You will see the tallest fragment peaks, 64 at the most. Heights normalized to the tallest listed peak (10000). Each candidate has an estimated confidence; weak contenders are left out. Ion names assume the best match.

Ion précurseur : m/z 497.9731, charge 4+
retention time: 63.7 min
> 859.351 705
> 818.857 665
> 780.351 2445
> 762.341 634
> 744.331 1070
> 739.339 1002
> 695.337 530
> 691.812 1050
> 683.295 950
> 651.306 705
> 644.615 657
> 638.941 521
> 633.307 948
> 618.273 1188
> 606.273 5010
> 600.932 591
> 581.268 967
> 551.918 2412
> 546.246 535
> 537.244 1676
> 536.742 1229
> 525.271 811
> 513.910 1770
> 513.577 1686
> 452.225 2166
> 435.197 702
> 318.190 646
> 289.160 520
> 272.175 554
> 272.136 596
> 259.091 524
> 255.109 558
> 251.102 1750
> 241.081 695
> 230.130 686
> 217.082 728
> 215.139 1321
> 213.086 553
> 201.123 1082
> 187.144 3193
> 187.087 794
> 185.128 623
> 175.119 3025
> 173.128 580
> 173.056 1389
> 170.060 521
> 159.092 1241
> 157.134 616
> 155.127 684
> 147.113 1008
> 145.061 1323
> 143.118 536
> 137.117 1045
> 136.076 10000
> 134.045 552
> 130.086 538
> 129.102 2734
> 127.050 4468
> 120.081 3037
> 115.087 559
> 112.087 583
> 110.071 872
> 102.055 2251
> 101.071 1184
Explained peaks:
175.119,y1 +R
289.160,y2 +N
452.225,y3 +Y
581.268,y4 +E
744.331,y5 +Y
859.351,y6 +D
536.742,y8++ +GR
618.273,y9++ +Y
691.812,y10++ +F
513.577,y11+++ +R
551.918,y12+++ +D
606.273,y13+++ +Y
644.615,y14+++ +D
173.056,b2 +GD
272.136,y2-NH3
435.197,y3-NH3
683.295,y10-NH3++
818.857,y12-NH3++
145.061,a2
102.055,Imm-E
112.087,Imm-R-NH3
120.081,Imm-F
136.076,Imm-Y
513.910,y11+++ isotope
Peptide matches:
1. GDYDRFYGRDYEYNR	almost certain, 99%
PTMs: none; Chemical formula: C88H117N25O29; Theoretical neutral mass: 1987.8449 Da; Mass error: +9.2 ppm; Share of listed intensity explained: 52%; Cleavages seen: 13 of 14; From protein: Heterogeneous nuclear ribonucleoprotein U-like protein 2 (HNRNPUL2, Q1KMD3); Taxon: Homo sapiens; Precursor neutral mass: 1987.863 Da

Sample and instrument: The sample material stems from Homo sapiens. Recorded for this sample: material: breast tumour tissue (FFPE) spiked with super-SILAC mix. Cleaved with trypsin. Method used for fragmentation: HCD.